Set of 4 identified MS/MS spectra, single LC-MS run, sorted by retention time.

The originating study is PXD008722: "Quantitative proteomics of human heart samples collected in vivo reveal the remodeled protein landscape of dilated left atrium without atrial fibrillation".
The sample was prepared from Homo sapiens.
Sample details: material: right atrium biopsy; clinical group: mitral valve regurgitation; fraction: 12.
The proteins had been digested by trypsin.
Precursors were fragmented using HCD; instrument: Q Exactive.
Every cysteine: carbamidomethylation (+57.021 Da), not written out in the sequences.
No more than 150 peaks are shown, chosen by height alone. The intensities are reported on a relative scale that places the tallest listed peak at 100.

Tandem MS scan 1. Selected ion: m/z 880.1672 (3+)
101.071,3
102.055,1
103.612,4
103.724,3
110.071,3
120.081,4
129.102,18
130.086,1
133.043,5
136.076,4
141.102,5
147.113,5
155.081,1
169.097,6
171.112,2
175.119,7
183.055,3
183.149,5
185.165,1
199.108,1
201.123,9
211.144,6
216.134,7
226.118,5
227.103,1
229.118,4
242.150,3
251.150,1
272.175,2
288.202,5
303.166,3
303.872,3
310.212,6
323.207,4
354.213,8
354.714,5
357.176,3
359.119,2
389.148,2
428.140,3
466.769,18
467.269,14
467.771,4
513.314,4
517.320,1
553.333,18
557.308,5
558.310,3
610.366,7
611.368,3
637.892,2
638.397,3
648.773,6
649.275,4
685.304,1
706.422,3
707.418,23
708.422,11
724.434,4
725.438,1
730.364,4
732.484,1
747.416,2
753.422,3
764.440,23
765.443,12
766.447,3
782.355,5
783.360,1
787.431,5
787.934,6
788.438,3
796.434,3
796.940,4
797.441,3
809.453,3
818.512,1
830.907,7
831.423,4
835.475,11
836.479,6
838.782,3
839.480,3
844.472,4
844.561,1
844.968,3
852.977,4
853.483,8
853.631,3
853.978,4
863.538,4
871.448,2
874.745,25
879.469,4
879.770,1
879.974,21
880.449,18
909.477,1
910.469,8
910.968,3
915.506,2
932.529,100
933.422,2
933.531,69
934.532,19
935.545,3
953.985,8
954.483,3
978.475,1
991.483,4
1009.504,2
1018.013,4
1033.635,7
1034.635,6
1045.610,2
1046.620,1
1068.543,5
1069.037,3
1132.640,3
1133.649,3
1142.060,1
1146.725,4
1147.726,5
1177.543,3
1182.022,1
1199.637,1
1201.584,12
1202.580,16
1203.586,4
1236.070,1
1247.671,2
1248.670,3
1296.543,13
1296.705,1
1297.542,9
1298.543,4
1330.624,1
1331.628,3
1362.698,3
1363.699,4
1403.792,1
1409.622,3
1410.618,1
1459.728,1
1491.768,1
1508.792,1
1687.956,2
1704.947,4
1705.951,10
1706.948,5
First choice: SKSPPKVPIVIQDDSLPAGPPPQIR isolated at M+2
How sure: 0.99
Also possible: -
Modifications: none
Matched intensity: 60%
Labelled peaks: 101.07 [Q immonium] | 141.10 [internal-PA-28] | 155.08 [internal-GP] | 169.10 [internal-PA] | 175.12 [y1] | 183.15 [internal-PI-28] | 199.11 [b2-17] | 201.12 [internal-SL] | 211.14 [internal-PI] | 216.13 [b2] | 226.12 [internal-PQ] | 242.15 [internal-IQ] | 288.20 [y2] | 303.17 [b3] | 310.21 [internal-VPI] | 323.21 [internal-PPK] | 354.21 [y6^2+] | 354.71 [y6^2+ M+1] | 357.18 [internal-IQD] | 359.12 [internal-QDD] | 466.77 [y9^2+] | 467.27 [y9^2+ M+1] | 467.77 [y9^2+ M+2] | 513.31 [y4] | 517.32 [b10^2+] | 610.37 [y5] | 611.37 [y5 M+1] | 637.89 [b12^2+] | 638.40 [b12^2+ M+1] | 706.42 [b7-18] | 707.42 [y6] | 708.42 [y6 M+1] | 724.43 [b7] | 725.44 [b7 M+1] | 747.42 [y7-17] | 764.44 [y7] | 765.44 [y7 M+1] | 766.45 [y7 M+2] | 787.43 [b15-18^2+] | 787.93 [b15-18^2+ M+1] | 788.44 [b15-18^2+ M+2] | 796.43 [b15^2+] | 796.94 [b15^2+ M+1] | 797.44 [b15^2+ M+2] | 835.48 [y8] | 836.48 [y8 M+1] | 844.47 [b16-17^2+] | 844.97 [b16-17^2+ M+1] | 852.98 [b16^2+] | 853.48 [b16^2+ M+1] | 853.98 [b16^2+ M+2] | 915.51 [y9-17] | 932.53 [y9] | 933.53 [y9 M+1] | 934.53 [y9 M+2] | 1033.64 [b10] | 1034.64 [b10 M+1] | 1045.61 [y10] | 1046.62 [y10 M+1] | 1132.64 [y11] | 1133.65 [y11 M+1] | 1146.73 [b11] | 1147.73 [b11 M+1] | 1247.67 [y12] | 1248.67 [y12 M+1] | 1362.70 [y13] | 1363.70 [y13 M+1] | 1704.95 [b16] | 1705.95 [b16 M+1] | 1706.95 [b16 M+2]

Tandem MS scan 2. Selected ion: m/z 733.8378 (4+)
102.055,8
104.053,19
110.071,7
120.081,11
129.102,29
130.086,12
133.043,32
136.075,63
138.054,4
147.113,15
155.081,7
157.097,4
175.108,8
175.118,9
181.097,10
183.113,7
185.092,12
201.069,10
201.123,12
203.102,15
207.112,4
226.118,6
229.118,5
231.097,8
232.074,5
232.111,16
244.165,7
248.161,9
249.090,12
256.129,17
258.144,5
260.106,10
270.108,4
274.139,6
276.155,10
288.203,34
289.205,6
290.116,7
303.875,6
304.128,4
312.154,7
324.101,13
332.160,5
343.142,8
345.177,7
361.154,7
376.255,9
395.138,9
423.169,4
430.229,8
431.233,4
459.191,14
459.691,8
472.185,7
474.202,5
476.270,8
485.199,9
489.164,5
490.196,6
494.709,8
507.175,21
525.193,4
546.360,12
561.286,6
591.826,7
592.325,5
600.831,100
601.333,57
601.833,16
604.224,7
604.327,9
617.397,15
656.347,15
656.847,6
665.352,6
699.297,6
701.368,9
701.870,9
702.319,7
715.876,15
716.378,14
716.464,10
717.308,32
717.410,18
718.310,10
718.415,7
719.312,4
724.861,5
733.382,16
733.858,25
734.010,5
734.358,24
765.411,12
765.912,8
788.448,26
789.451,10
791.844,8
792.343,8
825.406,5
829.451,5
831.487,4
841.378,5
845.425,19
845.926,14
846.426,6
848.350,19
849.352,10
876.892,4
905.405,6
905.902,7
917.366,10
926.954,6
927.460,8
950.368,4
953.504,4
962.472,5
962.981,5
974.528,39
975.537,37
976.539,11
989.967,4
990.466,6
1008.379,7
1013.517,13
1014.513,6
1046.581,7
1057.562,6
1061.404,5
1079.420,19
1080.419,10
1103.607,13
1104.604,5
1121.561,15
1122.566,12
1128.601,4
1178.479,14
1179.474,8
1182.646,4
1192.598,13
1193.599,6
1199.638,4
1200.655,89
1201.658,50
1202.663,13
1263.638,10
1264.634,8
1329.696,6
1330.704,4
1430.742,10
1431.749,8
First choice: M[Oxidation]TEEPLMCAYCVTEPGAGSDVAGIKTK isolated at M+1
How sure: 0.99
Also possible: -
Modifications: oxidation on M1
Matched intensity: 62%
Labelled peaks: 102.06 [E immonium] | 104.05 [M immonium] | 129.10 [y1-18] | 130.09 [y1-17] | 133.04 [C(cam) immonium] | 136.08 [Y immonium] | 147.11 [y1] | 155.08 [internal-PG] | 183.11 [internal-VT-18] | 185.09 [b2-64] | 201.12 [internal-VT] | 203.10 [internal-TE-28] | 226.12 [internal-PGA] | 231.10 [internal-TE] | 232.07 [internal-CA] | 232.11 [internal-CV-28] | 248.16 [y2] | 249.09 [b2] | 260.11 [internal-CV] | 324.10 [internal-YC] | 343.14 [internal-CVT-18] | 361.15 [internal-CVT] | 376.26 [y3] | 395.14 [internal-CAY] | 423.17 [internal-YCV] | 485.20 [internal-PGAGSD] | 489.16 [b4-18] | 490.20 [internal-CVTE] | 507.18 [b4] | 546.36 [y5] | 591.83 [y13-18^2+] | 592.33 [y13-18^2+ M+1] | 600.83 [y13^2+] | 601.33 [y13^2+ M+1] | 601.83 [y13^2+ M+2] | 604.22 [b5] | 617.40 [y6] | 656.35 [y14-18^2+] | 656.85 [y14-18^2+ M+1] | 665.35 [y14^2+] | 699.30 [b6-18] | 715.88 [y15^2+] | 716.38 [y15^2+ M+1] | 716.46 [y7] | 717.31 [b6] | 718.31 [b6 M+1] | 719.31 [b6 M+2] | 765.41 [y16^2+] | 765.91 [y16^2+ M+1] | 831.49 [y8] | 845.43 [y17^2+] | 845.93 [y17^2+ M+1] | 846.43 [y17^2+ M+2] | 848.35 [b7] | 849.35 [b7 M+1] | 926.95 [y18^2+] | 927.46 [y18^2+ M+1] | 962.47 [y19^2+] | 962.98 [y19^2+ M+1] | 1008.38 [b8] | 1046.58 [y11] | 1061.40 [b9-18] | 1079.42 [b9] | 1080.42 [b9 M+1] | 1103.61 [y12] | 1104.60 [y12 M+1] | 1178.48 [b10-64] | 1179.47 [b10-64 M+1] | 1182.65 [y13-18] | 1200.66 [y13] | 1201.66 [y13 M+1] | 1202.66 [y13 M+2] | 1329.70 [y14] | 1330.70 [y14 M+1] | 1430.74 [y15] | 1431.75 [y15 M+1]

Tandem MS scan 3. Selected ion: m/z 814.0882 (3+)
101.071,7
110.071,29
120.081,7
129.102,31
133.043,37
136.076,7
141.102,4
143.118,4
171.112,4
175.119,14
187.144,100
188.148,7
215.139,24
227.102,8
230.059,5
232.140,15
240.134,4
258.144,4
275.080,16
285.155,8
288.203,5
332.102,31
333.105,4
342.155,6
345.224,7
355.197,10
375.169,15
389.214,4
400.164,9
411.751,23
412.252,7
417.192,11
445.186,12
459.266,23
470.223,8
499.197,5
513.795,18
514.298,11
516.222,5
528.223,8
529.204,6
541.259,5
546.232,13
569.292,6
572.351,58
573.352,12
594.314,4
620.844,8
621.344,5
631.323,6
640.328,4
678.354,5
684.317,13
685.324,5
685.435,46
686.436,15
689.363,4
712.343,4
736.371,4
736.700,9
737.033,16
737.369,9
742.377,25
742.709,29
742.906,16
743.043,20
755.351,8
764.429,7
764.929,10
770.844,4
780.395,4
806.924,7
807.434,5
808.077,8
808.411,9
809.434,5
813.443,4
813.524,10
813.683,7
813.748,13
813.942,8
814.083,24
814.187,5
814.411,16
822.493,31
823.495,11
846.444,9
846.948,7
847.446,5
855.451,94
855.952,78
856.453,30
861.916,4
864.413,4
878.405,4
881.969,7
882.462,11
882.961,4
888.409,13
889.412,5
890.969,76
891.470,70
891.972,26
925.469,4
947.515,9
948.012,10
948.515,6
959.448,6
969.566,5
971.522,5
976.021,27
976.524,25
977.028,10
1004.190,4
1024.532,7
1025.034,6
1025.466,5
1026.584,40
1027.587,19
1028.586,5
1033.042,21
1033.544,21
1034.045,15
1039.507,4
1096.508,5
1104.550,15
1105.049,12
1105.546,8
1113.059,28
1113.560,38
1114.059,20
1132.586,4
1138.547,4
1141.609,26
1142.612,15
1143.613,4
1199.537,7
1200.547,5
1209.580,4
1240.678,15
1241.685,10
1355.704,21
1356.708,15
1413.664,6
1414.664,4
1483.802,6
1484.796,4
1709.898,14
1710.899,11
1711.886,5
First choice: TICNGIAPEKDVDGFHIINIGR isolated at M+1
How sure: 0.99
Also possible: -
Modifications: only the fixed ones
Matched intensity: 84%
Labelled peaks: 110.07 [H immonium] | 120.08 [F immonium] | 133.04 [C(cam) immonium] | 143.12 [internal-GI-28] | 171.11 [internal-GI] | 175.12 [y1] | 187.14 [a2] | 188.15 [a2 M+1] | 215.14 [b2] | 227.10 [internal-PE] | 232.14 [y2] | 240.13 [internal-EK-18] | 258.14 [internal-EK] | 275.08 [internal-CN] | 285.16 [internal-NGI] | 332.10 [internal-CNG] | 333.11 [internal-CNG M+1] | 342.16 [internal-GFH] | 345.22 [y3] | 355.20 [internal-PEK] | 375.17 [b3] | 411.75 [y7^2+] | 412.25 [y7^2+ M+1] | 445.19 [internal-ICNG] | 459.27 [y4] | 470.22 [internal-PEKD] | 513.80 [y9^2+] | 514.30 [y9^2+ M+1] | 528.22 [b5-18] | 529.20 [b5-17] | 546.23 [b5] | 569.29 [internal-PEKDV] | 572.35 [y5] | 573.35 [y5 M+1] | 620.84 [y11^2+] | 621.34 [y11^2+ M+1] | 678.35 [y12^2+] | 684.32 [internal-PEKDVD] | 685.32 [internal-PEKDVD M+1] | 685.44 [y6] | 686.44 [y6 M+1] | 712.34 [b7-18] | 742.38 [y20^3+] | 742.71 [y20^3+ M+1] | 743.04 [y20^3+ M+2] | 806.92 [y14^2+] | 808.08 [precursor-17^3+] | 808.41 [precursor-17^3+ M+1] | 813.75 [precursor^3+] | 814.08 [precursor^3+ M+1] | 814.41 [precursor^3+ M+2] | 822.49 [y7] | 823.50 [y7 M+1] | 846.44 [y15-18^2+] | 846.95 [y15-18^2+ M+1] | 847.45 [y15-18^2+ M+2] | 855.45 [y15^2+] | 855.95 [y15^2+ M+1] | 856.45 [y15^2+ M+2] | 881.97 [y16-18^2+] | 882.46 [y16-17^2+] | 882.96 [y16-17^2+ M+1] | 890.97 [y16^2+] | 891.47 [y16^2+ M+1] | 891.97 [y16^2+ M+2] | 947.52 [y17^2+] | 948.01 [y17^2+ M+1] | 948.52 [y17^2+ M+2] | 969.57 [y8] | 976.02 [y18^2+] | 976.52 [y18^2+ M+1] | 977.03 [y18^2+ M+2] | 1024.53 [y19-17^2+] | 1025.03 [y19-17^2+ M+1] | 1026.58 [y9] | 1027.59 [y9 M+1] | 1028.59 [y9 M+2] | 1033.04 [y19^2+] | 1033.54 [y19^2+ M+1] | 1034.05 [y19^2+ M+2] | 1039.51 [b19-17^2+] | 1104.55 [b20^2+] | 1105.05 [b20^2+ M+1] | 1105.55 [b20^2+ M+2] | 1113.06 [y20^2+] | 1113.56 [y20^2+ M+1] | 1114.06 [y20^2+ M+2] | 1141.61 [y10] | 1142.61 [y10 M+1] | 1143.61 [y10 M+2] | 1240.68 [y11] | 1241.69 [y11 M+1] | 1355.70 [y12] | 1356.71 [y12 M+1] | 1413.66 [b13] | 1414.66 [b13 M+1] | 1483.80 [y13] | 1484.80 [y13 M+1] | 1709.90 [y15] | 1710.90 [y15 M+1]

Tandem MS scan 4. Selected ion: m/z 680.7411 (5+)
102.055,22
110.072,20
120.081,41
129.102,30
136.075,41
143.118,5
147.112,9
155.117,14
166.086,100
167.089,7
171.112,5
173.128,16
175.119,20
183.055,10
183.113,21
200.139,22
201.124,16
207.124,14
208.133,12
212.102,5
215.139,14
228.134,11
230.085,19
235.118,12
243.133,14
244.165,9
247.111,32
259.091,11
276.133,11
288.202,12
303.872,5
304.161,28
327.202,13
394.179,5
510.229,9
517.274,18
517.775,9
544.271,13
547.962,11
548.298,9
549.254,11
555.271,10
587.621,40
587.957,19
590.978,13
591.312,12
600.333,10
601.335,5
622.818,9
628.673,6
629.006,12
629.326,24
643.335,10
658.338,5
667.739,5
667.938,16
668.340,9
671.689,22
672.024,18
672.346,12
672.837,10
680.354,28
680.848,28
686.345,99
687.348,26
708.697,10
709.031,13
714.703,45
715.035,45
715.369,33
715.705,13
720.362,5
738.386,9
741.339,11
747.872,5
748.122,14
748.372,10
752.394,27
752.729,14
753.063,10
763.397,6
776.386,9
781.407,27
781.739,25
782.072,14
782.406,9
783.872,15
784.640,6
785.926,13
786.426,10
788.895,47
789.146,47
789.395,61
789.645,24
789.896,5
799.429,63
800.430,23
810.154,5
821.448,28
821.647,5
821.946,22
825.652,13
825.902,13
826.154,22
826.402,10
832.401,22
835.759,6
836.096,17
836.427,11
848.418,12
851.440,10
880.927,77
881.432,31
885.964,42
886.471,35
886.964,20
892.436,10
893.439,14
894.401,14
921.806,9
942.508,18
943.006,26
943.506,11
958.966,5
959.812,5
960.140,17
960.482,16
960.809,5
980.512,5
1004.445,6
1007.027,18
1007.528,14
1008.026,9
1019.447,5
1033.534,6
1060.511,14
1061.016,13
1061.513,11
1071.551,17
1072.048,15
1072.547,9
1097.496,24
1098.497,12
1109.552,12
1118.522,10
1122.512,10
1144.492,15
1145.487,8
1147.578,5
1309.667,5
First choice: VM[Oxidation]FQDKEYSIEEIEAGRIPNPHLGPVEER isolated at M+1
How sure: 0.99
Also possible: -
Modifications: oxidation on M2
Matched intensity: 55%
Labelled peaks: 102.06 [E immonium] | 110.07 [H immonium] | 120.08 [F immonium] | 136.08 [Y immonium] | 143.12 [internal-LG-28] | 171.11 [internal-LG] | 173.13 [internal-SI-28] | 175.12 [y1] | 183.11 [b2-64] | 201.12 [internal-SI] | 207.12 [internal-PH-28] | 212.10 [internal-PN] | 215.14 [internal-IE-28] | 235.12 [internal-PH] | 243.13 [internal-IE] | 247.11 [b2] | 259.09 [internal-EE] | 276.13 [internal-FQ] | 304.16 [y2] | 394.18 [b3] | 517.27 [y9^2+] | 517.78 [y9^2+ M+1] | 547.96 [y15^3+] | 548.30 [y15^3+ M+1] | 590.98 [y16^3+] | 591.31 [y16^3+ M+1] | 622.82 [y11^2+] | 628.67 [y17^3+] | 629.01 [y17^3+ M+1] | 629.33 [y5] | 667.74 [precursor-64^5+] | 667.94 [precursor-64^5+ M+1] | 668.34 [y6-18] | 671.69 [y18^3+] | 672.02 [y18^3+ M+1] | 686.35 [y6] | 687.35 [y6 M+1] | 714.70 [y19^3+] | 715.04 [y19^3+ M+1] | 715.37 [y19^3+ M+2] | 715.71 [y19^3+ M+3] | 752.39 [y20^3+] | 752.73 [y20^3+ M+1] | 753.06 [y20^3+ M+2] | 781.41 [y21^3+] | 781.74 [y21^3+ M+1] | 782.07 [y21^3+ M+2] | 782.41 [y21^3+ M+3] | 785.93 [y14^2+] | 786.43 [y14^2+ M+1] | 799.43 [y7] | 800.43 [y7 M+1] | 821.45 [y15^2+] | 821.95 [y15^2+ M+1] | 835.76 [y22^3+] | 836.10 [y22^3+ M+1] | 836.43 [y22^3+ M+2] | 885.96 [y16^2+] | 886.47 [y16^2+ M+1] | 894.40 [b7] | 942.51 [y17^2+] | 943.01 [y17^2+ M+1] | 943.51 [y17^2+ M+2] | 959.81 [y25^3+] | 960.14 [y25^3+ M+1] | 960.48 [y25^3+ M+2] | 960.81 [y25^3+ M+3] | 1007.03 [y18^2+] | 1007.53 [y18^2+ M+1] | 1008.03 [y18^2+ M+2] | 1033.53 [y9] | 1071.55 [y19^2+] | 1072.05 [y19^2+ M+1] | 1072.55 [y19^2+ M+2] | 1144.49 [b9] | 1145.49 [b9 M+1] | 1147.58 [y10]